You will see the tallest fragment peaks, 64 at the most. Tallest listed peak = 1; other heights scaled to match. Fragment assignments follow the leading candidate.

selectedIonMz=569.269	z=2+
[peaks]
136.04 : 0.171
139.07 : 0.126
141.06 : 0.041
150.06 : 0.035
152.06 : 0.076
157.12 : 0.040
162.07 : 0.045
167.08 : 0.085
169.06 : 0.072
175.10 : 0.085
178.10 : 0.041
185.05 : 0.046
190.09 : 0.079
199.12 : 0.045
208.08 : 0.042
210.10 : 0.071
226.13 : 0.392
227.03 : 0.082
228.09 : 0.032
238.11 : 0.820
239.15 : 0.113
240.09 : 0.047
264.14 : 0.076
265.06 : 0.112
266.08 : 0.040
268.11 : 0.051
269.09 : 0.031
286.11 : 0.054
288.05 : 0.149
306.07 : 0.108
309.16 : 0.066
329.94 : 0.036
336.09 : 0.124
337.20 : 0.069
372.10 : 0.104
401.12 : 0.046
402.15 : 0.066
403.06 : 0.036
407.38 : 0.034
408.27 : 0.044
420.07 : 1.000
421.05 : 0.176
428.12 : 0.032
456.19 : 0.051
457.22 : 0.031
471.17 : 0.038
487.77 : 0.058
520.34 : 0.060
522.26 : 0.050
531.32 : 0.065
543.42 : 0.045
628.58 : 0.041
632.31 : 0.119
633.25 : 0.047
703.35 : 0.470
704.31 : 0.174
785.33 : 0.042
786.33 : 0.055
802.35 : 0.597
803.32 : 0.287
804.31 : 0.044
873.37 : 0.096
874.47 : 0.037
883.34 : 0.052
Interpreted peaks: 238.11 -> b3-H3PO4; 802.35 -> y7; 703.35 -> y6; 803.32 -> y7 M+1; 704.31 -> y6 M+1; 336.09 -> b3; 632.31 -> y5; 265.06 -> b2; 873.37 -> y8; 167.08 -> b2-H3PO4; 175.10 -> y1; 337.20 -> b4-H3PO4; 402.15 -> y3; 531.32 -> y4; 286.11 -> y2-NH3; 633.25 -> y5 M+1; 408.27 -> b5-H3PO4; 157.12 -> y1-H2O; 874.47 -> y8 M+1
Suggested sequence: S[Phospho]PAVATEVQR - 99%
Protein: Eukaryotic translation initiation factor 4 gamma 3 (Eif4g3, Q80XI3)
Protein's organism: Mus musculus
Measured neutral mass: 1136.523 Da

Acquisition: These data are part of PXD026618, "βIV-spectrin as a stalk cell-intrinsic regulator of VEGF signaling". The sample was taken from Mus musculus. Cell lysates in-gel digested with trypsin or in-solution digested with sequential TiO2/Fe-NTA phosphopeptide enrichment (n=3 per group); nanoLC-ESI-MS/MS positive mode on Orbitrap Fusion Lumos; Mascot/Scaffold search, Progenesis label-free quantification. The sample: material: endothelial cells; extract: phosphopeptide enrichment, TiO2. The instrument used was Orbitrap Fusion Lumos. Fragment masses are of low resolution, good to about 0.5 m/z.